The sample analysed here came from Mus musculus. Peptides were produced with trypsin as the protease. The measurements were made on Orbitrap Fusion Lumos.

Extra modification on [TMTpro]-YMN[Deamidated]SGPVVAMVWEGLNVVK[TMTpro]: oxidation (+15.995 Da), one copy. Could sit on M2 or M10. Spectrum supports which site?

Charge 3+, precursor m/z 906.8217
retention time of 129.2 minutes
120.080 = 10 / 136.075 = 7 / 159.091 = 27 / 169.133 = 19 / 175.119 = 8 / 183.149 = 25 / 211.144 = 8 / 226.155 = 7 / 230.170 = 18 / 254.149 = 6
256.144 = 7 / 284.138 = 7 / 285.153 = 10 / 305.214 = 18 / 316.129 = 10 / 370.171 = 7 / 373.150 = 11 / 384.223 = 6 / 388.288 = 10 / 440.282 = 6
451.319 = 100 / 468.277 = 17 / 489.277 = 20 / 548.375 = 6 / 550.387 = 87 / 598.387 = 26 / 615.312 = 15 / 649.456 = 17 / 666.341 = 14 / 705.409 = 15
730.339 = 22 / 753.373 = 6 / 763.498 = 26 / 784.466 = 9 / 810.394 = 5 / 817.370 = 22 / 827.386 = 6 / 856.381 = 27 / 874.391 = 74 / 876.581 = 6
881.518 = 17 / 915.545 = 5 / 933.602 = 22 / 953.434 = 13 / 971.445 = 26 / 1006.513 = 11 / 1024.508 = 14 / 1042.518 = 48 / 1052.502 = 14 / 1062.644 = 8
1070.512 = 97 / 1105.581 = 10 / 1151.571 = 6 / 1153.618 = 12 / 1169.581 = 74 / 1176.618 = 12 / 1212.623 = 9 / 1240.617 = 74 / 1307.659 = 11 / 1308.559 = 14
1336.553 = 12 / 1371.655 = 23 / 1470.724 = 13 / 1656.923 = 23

The modified residue is M2: [TMTpro]-YM[Oxidation]N[Deamidated]SGPVVAMVWEGLNVVK[TMTpro]. Placement on M2 fits b5 at 874.391, b7 at 1070.512 and b8 at 1169.581; placement on M10 does not.

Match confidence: 99%
Fragment assignments:
immonium Y	136.08
immonium W	159.09
GPV internal	254.15
GLN internal	285.15
tag ion	305.21
WE internal	316.13
WEG internal	373.15
GLNV internal	384.22
a1	440.28
y1	451.32
b1	468.28
y2	550.39
b2	615.31
y3	649.46
b3-CH4SO	666.34
b3	730.34
b4-CH4SO	753.37
y4	763.50
b5-CH4SO	810.39
b4	817.37
b5-H2O	856.38
b5	874.39
y5	876.58
y6	933.60
b6-H2O	953.43
b6	971.45
b7-CH4SO	1006.51
a7	1042.52
b7-H2O	1052.50
y7	1062.64
b7	1070.51
b8-CH4SO	1105.58
b8-H2O	1151.57
b8	1169.58
b9-CH4SO	1176.62
a9	1212.62
b9	1240.62
b10-CH4SO	1307.66
b10	1371.66
b11	1470.72